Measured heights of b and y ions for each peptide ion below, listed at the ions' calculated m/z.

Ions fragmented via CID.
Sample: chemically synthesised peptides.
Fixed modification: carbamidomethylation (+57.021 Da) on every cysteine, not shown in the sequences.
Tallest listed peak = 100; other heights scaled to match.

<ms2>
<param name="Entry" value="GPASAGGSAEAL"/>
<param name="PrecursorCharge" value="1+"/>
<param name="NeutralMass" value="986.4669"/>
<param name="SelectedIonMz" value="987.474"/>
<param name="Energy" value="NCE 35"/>
<ms2>
  <ion mz="313.151" rel="2" ion="b4"/>
  <ion mz="384.188" rel="5" ion="b5"/>
  <ion mz="441.209" rel="4" ion="b6"/>
  <ion mz="490.251" rel="1" ion="y5"/>
  <ion mz="498.231" rel="10" ion="b7"/>
  <ion mz="585.263" rel="10" ion="b8"/>
  <ion mz="604.294" rel="9" ion="y7"/>
  <ion mz="656.300" rel="16" ion="b9"/>
  <ion mz="675.331" rel="10" ion="y8"/>
  <ion mz="762.363" rel="7" ion="y9"/>
  <ion mz="785.342" rel="72" ion="b10"/>
  <ion mz="833.400" rel="5" ion="y10"/>
  <ion mz="856.380" rel="100" ion="b11"/>
</ms2>
</ms2>

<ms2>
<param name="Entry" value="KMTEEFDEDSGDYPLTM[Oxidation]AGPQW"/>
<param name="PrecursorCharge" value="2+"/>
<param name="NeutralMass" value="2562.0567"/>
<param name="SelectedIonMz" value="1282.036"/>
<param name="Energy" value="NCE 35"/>
<ms2>
  <ion mz="430.208" rel="7" ion="y3"/>
  <ion mz="487.230" rel="8" ion="y4"/>
  <ion mz="558.267" rel="6" ion="y5"/>
  <ion mz="619.276" rel="3" ion="b5"/>
  <ion mz="705.302" rel="7" ion="y6"/>
  <ion mz="766.344" rel="7" ion="b6"/>
  <ion mz="806.350" rel="13" ion="y7"/>
  <ion mz="881.371" rel="13" ion="b7"/>
  <ion mz="919.434" rel="1" ion="y8"/>
  <ion mz="929.888" rel="2" ion="b16^2"/>
  <ion mz="1010.414" rel="14" ion="b8"/>
  <ion mz="1016.487" rel="95" ion="y9"/>
  <ion mz="1038.924" rel="2" ion="b18^2"/>
  <ion mz="1067.435" rel="4" ion="b19^2"/>
  <ion mz="1115.961" rel="1" ion="b20^2"/>
  <ion mz="1125.440" rel="24" ion="b9"/>
  <ion mz="1179.550" rel="56" ion="y10"/>
  <ion mz="1212.473" rel="12" ion="b10"/>
  <ion mz="1269.494" rel="4" ion="b11"/>
  <ion mz="1351.599" rel="7" ion="y12"/>
  <ion mz="1384.521" rel="37" ion="b12"/>
  <ion mz="1438.631" rel="15" ion="y13"/>
  <ion mz="1547.584" rel="100" ion="b13"/>
  <ion mz="1553.658" rel="7" ion="y14"/>
  <ion mz="1644.637" rel="2" ion="b14"/>
  <ion mz="1682.700" rel="6" ion="y15"/>
  <ion mz="1757.721" rel="24" ion="b15"/>
  <ion mz="1797.727" rel="4" ion="y16"/>
  <ion mz="1858.769" rel="13" ion="b16"/>
  <ion mz="1944.796" rel="3" ion="y17"/>
</ms2>
</ms2>

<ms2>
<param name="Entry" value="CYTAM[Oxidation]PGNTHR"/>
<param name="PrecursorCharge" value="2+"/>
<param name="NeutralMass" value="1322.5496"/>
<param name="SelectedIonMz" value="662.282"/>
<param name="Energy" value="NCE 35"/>
<ms2>
  <ion mz="312.178" rel="2" ion="y2"/>
  <ion mz="324.101" rel="7" ion="b2"/>
  <ion mz="413.226" rel="5" ion="y3"/>
  <ion mz="414.693" rel="1" ion="y7^2"/>
  <ion mz="425.149" rel="9" ion="b3"/>
  <ion mz="450.211" rel="1" ion="y8^2"/>
  <ion mz="496.186" rel="3" ion="b4"/>
  <ion mz="500.735" rel="11" ion="y9^2"/>
  <ion mz="527.268" rel="2" ion="y4"/>
  <ion mz="582.267" rel="3" ion="y10^2"/>
  <ion mz="584.290" rel="4" ion="y5"/>
  <ion mz="643.221" rel="21" ion="b5"/>
  <ion mz="681.343" rel="100" ion="y6"/>
  <ion mz="828.378" rel="20" ion="y7"/>
  <ion mz="899.415" rel="12" ion="y8"/>
  <ion mz="911.339" rel="2" ion="b8"/>
  <ion mz="1000.463" rel="19" ion="y9"/>
  <ion mz="1012.386" rel="1" ion="b9"/>
  <ion mz="1149.445" rel="5" ion="b10"/>
</ms2>
</ms2>

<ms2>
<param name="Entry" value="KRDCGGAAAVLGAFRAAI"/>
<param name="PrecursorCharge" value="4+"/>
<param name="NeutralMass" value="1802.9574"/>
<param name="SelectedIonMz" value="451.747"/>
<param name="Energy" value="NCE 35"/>
<ms2>
  <ion mz="132.102" rel="2" ion="y1"/>
  <ion mz="203.139" rel="2" ion="y2"/>
  <ion mz="274.176" rel="2" ion="y3"/>
  <ion mz="289.176" rel="2" ion="y5^2"/>
  <ion mz="324.695" rel="4" ion="y6^2"/>
  <ion mz="329.499" rel="2" ion="b10^3"/>
  <ion mz="353.206" rel="12" ion="y7^2"/>
  <ion mz="367.194" rel="12" ion="b11^3"/>
  <ion mz="386.201" rel="23" ion="b12^3"/>
  <ion mz="408.693" rel="1" ion="b8^2"/>
  <ion mz="409.748" rel="29" ion="y8^2"/>
  <ion mz="430.277" rel="4" ion="y4"/>
  <ion mz="444.211" rel="3" ion="b9^2"/>
  <ion mz="493.745" rel="47" ion="b10^2"/>
  <ion mz="494.801" rel="22" ion="y10^2"/>
  <ion mz="510.937" rel="11" ion="b15^3"/>
  <ion mz="534.616" rel="29" ion="b16^3"/>
  <ion mz="550.287" rel="29" ion="b11^2"/>
  <ion mz="558.295" rel="100" ion="b17^3"/>
  <ion mz="577.346" rel="18" ion="y5"/>
  <ion mz="578.798" rel="25" ion="b12^2"/>
  <ion mz="614.317" rel="8" ion="b13^2"/>
  <ion mz="648.383" rel="5" ion="y6"/>
  <ion mz="705.404" rel="18" ion="y7"/>
  <ion mz="801.420" rel="2" ion="b16^2"/>
</ms2>
</ms2>

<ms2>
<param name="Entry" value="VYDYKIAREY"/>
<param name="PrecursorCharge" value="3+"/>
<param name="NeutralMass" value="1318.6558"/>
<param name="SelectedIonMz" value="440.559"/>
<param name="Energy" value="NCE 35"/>
<ms2>
  <ion mz="182.081" rel="55" ion="y1"/>
  <ion mz="263.139" rel="9" ion="b2"/>
  <ion mz="269.635" rel="9" ion="y4^2"/>
  <ion mz="311.124" rel="4" ion="y2"/>
  <ion mz="326.177" rel="21" ion="y5^2"/>
  <ion mz="335.166" rel="4" ion="b5^2"/>
  <ion mz="378.166" rel="13" ion="b3"/>
  <ion mz="390.224" rel="3" ion="y6^2"/>
  <ion mz="427.226" rel="1" ion="b7^2"/>
  <ion mz="467.225" rel="1" ion="y3"/>
  <ion mz="471.756" rel="51" ion="y7^2"/>
  <ion mz="529.269" rel="100" ion="y8^2"/>
  <ion mz="538.262" rel="5" ion="y4"/>
  <ion mz="541.229" rel="1" ion="b4"/>
  <ion mz="569.798" rel="14" ion="b9^2"/>
  <ion mz="610.801" rel="79" ion="y9^2"/>
  <ion mz="651.346" rel="5" ion="y5"/>
  <ion mz="669.324" rel="1" ion="b5"/>
  <ion mz="782.408" rel="1" ion="b6"/>
</ms2>
</ms2>

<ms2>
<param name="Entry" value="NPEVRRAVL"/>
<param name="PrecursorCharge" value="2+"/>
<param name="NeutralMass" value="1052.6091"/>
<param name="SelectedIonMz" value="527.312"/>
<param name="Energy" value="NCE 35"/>
<ms2>
  <ion mz="341.146" rel="2" ion="b3"/>
  <ion mz="357.243" rel="31" ion="y6^2"/>
  <ion mz="376.712" rel="6" ion="b6^2"/>
  <ion mz="412.230" rel="10" ion="b7^2"/>
  <ion mz="421.764" rel="15" ion="y7^2"/>
  <ion mz="440.214" rel="4" ion="b4"/>
  <ion mz="458.309" rel="6" ion="y4"/>
  <ion mz="461.764" rel="23" ion="b8^2"/>
  <ion mz="470.290" rel="100" ion="y8^2"/>
  <ion mz="596.315" rel="2" ion="b5"/>
  <ion mz="614.410" rel="2" ion="y5"/>
  <ion mz="713.478" rel="2" ion="y6"/>
</ms2>
</ms2>

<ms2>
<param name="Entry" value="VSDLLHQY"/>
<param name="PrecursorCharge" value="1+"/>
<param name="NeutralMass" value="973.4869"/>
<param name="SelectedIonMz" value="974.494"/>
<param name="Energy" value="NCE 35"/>
<ms2>
  <ion mz="310.140" rel="3" ion="y2"/>
  <ion mz="447.199" rel="30" ion="y3"/>
  <ion mz="528.303" rel="4" ion="b5"/>
  <ion mz="560.283" rel="6" ion="y4"/>
  <ion mz="665.362" rel="66" ion="b6"/>
  <ion mz="673.367" rel="12" ion="y5"/>
  <ion mz="788.394" rel="7" ion="y6"/>
  <ion mz="793.420" rel="100" ion="b7"/>
  <ion mz="875.426" rel="2" ion="y7"/>
</ms2>
</ms2>

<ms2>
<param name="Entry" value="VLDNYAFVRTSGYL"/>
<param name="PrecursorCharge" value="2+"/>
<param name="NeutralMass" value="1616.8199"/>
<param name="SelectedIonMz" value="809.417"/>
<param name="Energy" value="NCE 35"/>
<ms2>
  <ion mz="295.165" rel="6" ion="y2"/>
  <ion mz="540.266" rel="12" ion="y5"/>
  <ion mz="605.293" rel="24" ion="b5"/>
  <ion mz="633.828" rel="12" ion="b11^2"/>
  <ion mz="662.338" rel="12" ion="b12^2"/>
  <ion mz="676.330" rel="24" ion="b6"/>
  <ion mz="696.367" rel="100" ion="y6"/>
  <ion mz="703.341" rel="59" ion="y12^2"/>
  <ion mz="743.870" rel="53" ion="b13^2"/>
  <ion mz="759.883" rel="18" ion="y13^2"/>
  <ion mz="795.436" rel="47" ion="y7"/>
  <ion mz="922.467" rel="24" ion="b8"/>
  <ion mz="942.504" rel="41" ion="y8"/>
  <ion mz="1013.541" rel="53" ion="y9"/>
  <ion mz="1078.568" rel="24" ion="b9"/>
  <ion mz="1176.605" rel="6" ion="y10"/>
  <ion mz="1179.616" rel="12" ion="b10"/>
  <ion mz="1266.648" rel="18" ion="b11"/>
  <ion mz="1290.648" rel="6" ion="y11"/>
  <ion mz="1323.669" rel="18" ion="b12"/>
  <ion mz="1405.675" rel="6" ion="y12"/>
</ms2>
</ms2>

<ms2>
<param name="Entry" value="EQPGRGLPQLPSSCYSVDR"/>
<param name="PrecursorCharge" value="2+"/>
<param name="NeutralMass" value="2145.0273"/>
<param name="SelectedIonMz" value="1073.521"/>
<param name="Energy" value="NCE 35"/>
<ms2>
  <ion mz="389.214" rel="1" ion="y3"/>
  <ion mz="476.246" rel="3" ion="y4"/>
  <ion mz="568.284" rel="7" ion="b5"/>
  <ion mz="592.274" rel="3" ion="y10^2"/>
  <ion mz="625.305" rel="6" ion="b6"/>
  <ion mz="639.310" rel="4" ion="y5"/>
  <ion mz="704.830" rel="1" ion="y12^2"/>
  <ion mz="738.389" rel="16" ion="b7"/>
  <ion mz="799.340" rel="4" ion="y6"/>
  <ion mz="835.442" rel="3" ion="b8"/>
  <ion mz="867.933" rel="3" ion="y15^2"/>
  <ion mz="879.417" rel="3" ion="b16^2"/>
  <ion mz="886.372" rel="6" ion="y7"/>
  <ion mz="896.444" rel="19" ion="y16^2"/>
  <ion mz="928.952" rel="3" ion="b17^2"/>
  <ion mz="944.970" rel="44" ion="y17^2"/>
  <ion mz="963.501" rel="18" ion="b9"/>
  <ion mz="973.404" rel="4" ion="y8"/>
  <ion mz="986.465" rel="3" ion="b18^2"/>
  <ion mz="1009.000" rel="100" ion="y18^2"/>
  <ion mz="1076.585" rel="3" ion="b10"/>
  <ion mz="1173.637" rel="1" ion="b11"/>
  <ion mz="1183.541" rel="10" ion="y10"/>
  <ion mz="1260.670" rel="3" ion="b12"/>
  <ion mz="1311.600" rel="1" ion="y11"/>
  <ion mz="1347.702" rel="3" ion="b13"/>
  <ion mz="1408.653" rel="53" ion="y12"/>
  <ion mz="1507.732" rel="3" ion="b14"/>
  <ion mz="1521.737" rel="4" ion="y13"/>
  <ion mz="1578.758" rel="24" ion="y14"/>
  <ion mz="1670.796" rel="1" ion="b15"/>
  <ion mz="1971.923" rel="59" ion="b18"/>
</ms2>
</ms2>

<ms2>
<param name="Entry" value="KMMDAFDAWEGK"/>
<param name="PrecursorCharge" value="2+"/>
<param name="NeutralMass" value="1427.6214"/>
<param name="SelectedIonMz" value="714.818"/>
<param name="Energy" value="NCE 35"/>
<ms2>
  <ion mz="204.134" rel="5" ion="y2"/>
  <ion mz="260.143" rel="6" ion="b2"/>
  <ion mz="333.177" rel="9" ion="y3"/>
  <ion mz="353.164" rel="1" ion="y6^2"/>
  <ion mz="391.183" rel="8" ion="b3"/>
  <ion mz="426.698" rel="1" ion="y7^2"/>
  <ion mz="455.694" rel="2" ion="b8^2"/>
  <ion mz="462.217" rel="2" ion="y8^2"/>
  <ion mz="506.210" rel="35" ion="b4"/>
  <ion mz="519.256" rel="17" ion="y4"/>
  <ion mz="548.733" rel="1" ion="b9^2"/>
  <ion mz="577.247" rel="13" ion="b5"/>
  <ion mz="585.250" rel="4" ion="y10^2"/>
  <ion mz="590.293" rel="78" ion="y5"/>
  <ion mz="613.254" rel="3" ion="b10^2"/>
  <ion mz="641.765" rel="5" ion="b11^2"/>
  <ion mz="650.770" rel="5" ion="y11^2"/>
  <ion mz="705.320" rel="68" ion="y6"/>
  <ion mz="724.316" rel="8" ion="b6"/>
  <ion mz="839.343" rel="60" ion="b7"/>
  <ion mz="852.389" rel="43" ion="y7"/>
  <ion mz="910.380" rel="19" ion="b8"/>
  <ion mz="923.426" rel="82" ion="y8"/>
  <ion mz="1038.453" rel="52" ion="y9"/>
  <ion mz="1096.459" rel="23" ion="b9"/>
  <ion mz="1169.493" rel="100" ion="y10"/>
  <ion mz="1225.502" rel="51" ion="b10"/>
  <ion mz="1282.523" rel="11" ion="b11"/>
  <ion mz="1300.534" rel="98" ion="y11"/>
</ms2>
</ms2>

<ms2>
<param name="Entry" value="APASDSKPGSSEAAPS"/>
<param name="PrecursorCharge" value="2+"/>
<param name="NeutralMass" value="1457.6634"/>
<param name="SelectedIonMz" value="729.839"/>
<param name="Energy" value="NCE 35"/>
<ms2>
  <ion mz="274.140" rel="3" ion="y3"/>
  <ion mz="442.193" rel="9" ion="b5"/>
  <ion mz="529.225" rel="6" ion="b6"/>
  <ion mz="557.754" rel="3" ion="b12^2"/>
  <ion mz="561.251" rel="2" ion="y6"/>
  <ion mz="593.273" rel="7" ion="b13^2"/>
  <ion mz="610.276" rel="4" ion="y13^2"/>
  <ion mz="628.791" rel="27" ion="b14^2"/>
  <ion mz="645.794" rel="2" ion="y14^2"/>
  <ion mz="657.320" rel="30" ion="b7"/>
  <ion mz="677.318" rel="7" ion="b15^2"/>
  <ion mz="694.320" rel="4" ion="y15^2"/>
  <ion mz="705.305" rel="2" ion="y8"/>
  <ion mz="754.373" rel="2" ion="b8"/>
  <ion mz="802.358" rel="28" ion="y9"/>
  <ion mz="811.394" rel="2" ion="b9"/>
  <ion mz="898.427" rel="4" ion="b10"/>
  <ion mz="930.453" rel="3" ion="y10"/>
  <ion mz="985.458" rel="1" ion="b11"/>
  <ion mz="1017.485" rel="15" ion="y11"/>
  <ion mz="1114.501" rel="5" ion="b12"/>
  <ion mz="1132.512" rel="3" ion="y12"/>
  <ion mz="1185.538" rel="14" ion="b13"/>
  <ion mz="1219.544" rel="4" ion="y13"/>
  <ion mz="1256.575" rel="100" ion="b14"/>
  <ion mz="1290.581" rel="3" ion="y14"/>
</ms2>
</ms2>